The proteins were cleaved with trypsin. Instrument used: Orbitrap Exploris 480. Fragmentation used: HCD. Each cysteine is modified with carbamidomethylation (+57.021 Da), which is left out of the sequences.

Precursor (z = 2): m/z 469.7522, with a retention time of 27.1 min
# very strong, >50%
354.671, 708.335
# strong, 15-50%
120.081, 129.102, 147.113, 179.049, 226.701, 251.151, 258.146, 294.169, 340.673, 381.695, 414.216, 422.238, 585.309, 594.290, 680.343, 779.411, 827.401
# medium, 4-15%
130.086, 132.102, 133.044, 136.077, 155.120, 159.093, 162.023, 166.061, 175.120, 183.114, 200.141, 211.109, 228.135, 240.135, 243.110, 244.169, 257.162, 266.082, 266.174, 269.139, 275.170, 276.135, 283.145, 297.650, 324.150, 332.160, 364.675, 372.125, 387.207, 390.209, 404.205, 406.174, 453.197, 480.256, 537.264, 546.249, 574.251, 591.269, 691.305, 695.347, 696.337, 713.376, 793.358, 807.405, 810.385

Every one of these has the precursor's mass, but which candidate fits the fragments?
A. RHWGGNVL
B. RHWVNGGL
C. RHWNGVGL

A, which is RHWGGNVL.

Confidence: 0.98
Annotated peaks: {"y1": 132.102, "W immonium": 159.093, "a2": 266.174, "b4++": 269.139, "b2": 294.169, "b5++": 297.650, "b6++": 354.671, "b7++": 404.205, "b4": 537.264, "b5": 594.290, "a6": 680.343, "b6-NH3": 691.305, "b6": 708.335, "a7": 779.411, "b7": 807.405}